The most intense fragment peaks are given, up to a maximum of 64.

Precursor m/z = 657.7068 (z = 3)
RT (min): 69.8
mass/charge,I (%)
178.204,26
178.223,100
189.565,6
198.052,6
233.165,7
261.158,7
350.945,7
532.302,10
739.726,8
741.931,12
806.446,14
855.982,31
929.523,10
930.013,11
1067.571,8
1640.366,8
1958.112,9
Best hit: IFVEAK(+114.04)LRPSADELLR
Reliability: 90%
Mods: a diglycine remnant of ubiquitin on K6; Error: +1.9 ppm; Intensity explained: 29%; Bonds covered: 4 of 15; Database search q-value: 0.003; Order not shown by the fragments: A5-R16
Fragment assignments:
| m/z | ion |
|---|---|
| 233.165 | a2+ |
| 261.158 | b2+ |
| 741.931 | y12++ |
| 806.446 | y13++ |
| 855.982 | y14++ |
| 929.523 | y15++ |

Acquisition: The sample was obtained from Homo sapiens. Conditions of this sample: strain: HEK293T; material: cells; extract: K-ε-GG ubiquitin remnant peptide enrichment. Protease used: trypsin. Peptides were fragmented with HCD and the spectra were recorded on Orbitrap Fusion Lumos.